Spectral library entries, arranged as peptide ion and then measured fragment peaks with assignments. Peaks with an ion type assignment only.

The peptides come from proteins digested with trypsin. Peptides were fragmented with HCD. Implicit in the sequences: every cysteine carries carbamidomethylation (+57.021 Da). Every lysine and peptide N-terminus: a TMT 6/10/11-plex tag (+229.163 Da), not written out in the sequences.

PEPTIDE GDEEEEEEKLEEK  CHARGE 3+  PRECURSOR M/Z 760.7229
230.169 = 100% cleaved tag; 287.190 = 5% b1; 376.273 = 37% y1; 402.216 = 21% b2;
487.304 = 5% y2-H2O; 505.315 = 19% y2; 531.258 = 10% b3; 552.851 = 9% y5 2+;
617.373 = 8% y6 2+; 632.305 = 5% a4; 634.357 = 15% y3; 660.299 = 11% b4;
681.893 = 5% y7 2+; 747.441 = 17% y4; 754.719 = 7% precursor-H2O 3+; 767.364 = 14% b9 2+;
789.340 = 11% b5; 810.934 = 5% y9 2+; 823.904 = 5% b10 2+; 888.427 = 9% b11 2+;
890.389 = 5% a6; 918.382 = 14% b6; 939.976 = 8% y11 2+; 952.947 = 8% b12 2+;
1047.424 = 13% b7; 1176.466 = 14% b8
Conf.: 99%

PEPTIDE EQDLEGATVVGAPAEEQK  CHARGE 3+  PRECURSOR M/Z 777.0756
141.101 = 24% int AP-CO; 155.080 = 8% int AT-H2O; 157.096 = 7% int VG; 169.060 = 4% int EG-H2O;
169.096 = 25% int AP; 171.148 = 5% int VV-CO; 173.091 = 5% int AT; 173.127 = 7% int TV-CO;
187.070 = 4% int EG; 199.143 = 4% int VV; 201.086 = 5% int AE; 201.122 = 5% int TV;
212.102 = 36% int GAT-H2O; 230.112 = 5% int GAT; 230.169 = 37% cleaved tag; 256.164 = 4% int VVG;
298.138 = 13% int PAE; 359.211 = 9% b1; 376.273 = 36% y1; 427.180 = 7% int PAEE;
465.755 = 25% y6 2+; 487.268 = 10% b2; 487.305 = 7% y2-NH3; 504.331 = 35% y2;
602.294 = 84% b3; 615.361 = 6% y3-H2O; 633.372 = 33% y3; 715.377 = 56% b4;
744.403 = 8% y4-H2O; 762.414 = 33% y4; 816.424 = 8% y5-NH3; 833.450 = 28% y5;
844.418 = 77% b5; 883.429 = 4% b6-H2O; 901.439 = 57% b6; 930.502 = 100% y6;
944.480 = 11% a7; 972.476 = 45% b7; 1001.539 = 10% y7; 1045.529 = 6% a8;
1055.513 = 80% b8-H2O; 1058.560 = 32% y8; 1073.523 = 39% b8; 1154.582 = 9% b9-H2O;
1157.628 = 12% y9; 1172.591 = 11% b9; 1271.657 = 4% b10; 1328.679 = 5% b11
Conf.: 99%

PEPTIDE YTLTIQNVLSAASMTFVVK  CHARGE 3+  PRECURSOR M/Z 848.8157
120.080 = 6% imm. F; 159.075 = 6% int SA; 186.122 = 8% int NV-CO; 214.117 = 5% int NV;
221.127 = 4% int TF-CO; 230.169 = 24% cleaved tag; 242.148 = 10% int IQ; 243.107 = 26% int QN;
249.122 = 5% int TF; 302.115 = 4% int SMT-H2O; 320.125 = 3% int SMT; 342.175 = 4% int QNV;
356.190 = 8% int IQN; 376.273 = 63% y1; 393.231 = 5% b1; 475.341 = 56% y2;
494.278 = 10% b2; 574.408 = 43% y3; 607.361 = 31% b3; 690.397 = 30% b4-H2O;
708.407 = 100% b4; 721.475 = 34% y4; 793.497 = 4% a5; 803.480 = 17% b5-H2O;
821.490 = 72% b5; 822.526 = 32% y5; 921.554 = 7% a6; 949.547 = 51% b6;
953.562 = 11% y6; 1035.598 = 3% a7; 1040.591 = 14% y7; 1063.590 = 55% b7;
1111.631 = 7% y8; 1162.659 = 27% b8; 1182.671 = 4% y9; 1269.697 = 8% y10;
1275.745 = 5% b9; 1382.788 = 3% y11
Conf.: 99%

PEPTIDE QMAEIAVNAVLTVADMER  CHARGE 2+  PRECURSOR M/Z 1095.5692
158.091 = 5% y1-NH3; 175.118 = 44% y1; 230.169 = 58% cleaved tag; 285.154 = 10% int AVN;
287.133 = 5% y2-NH3; 330.232 = 28% a1; 356.191 = 6% int AVNA; 358.227 = 58% b1;
418.173 = 7% y3-NH3; 435.199 = 68% y3; 461.271 = 9% a2; 489.266 = 37% b2;
532.307 = 6% a3; 533.198 = 5% y4-NH3; 550.224 = 7% y4; 560.302 = 34% b3;
621.261 = 8% y5; 661.349 = 21% a4; 689.344 = 100% b4; 720.329 = 8% y6;
774.432 = 9% a5; 802.426 = 51% b5; 821.375 = 9% y7; 873.463 = 57% b6;
934.456 = 12% y8; 972.531 = 23% b7; 1033.529 = 8% y9; 1086.569 = 23% b8;
1087.056 = 9% precursor-NH3 2+; 1104.563 = 13% y10; 1157.611 = 18% b9; 1201.579 = 6% y11-NH3;
1218.605 = 27% y11; 1256.674 = 9% b10; 1317.673 = 20% y12; 1369.759 = 4% b11;
1388.710 = 46% y13; 1501.793 = 28% y14; 1630.836 = 15% y15; 1701.870 = 23% y16;
1832.910 = 21% y17
Conf.: 99%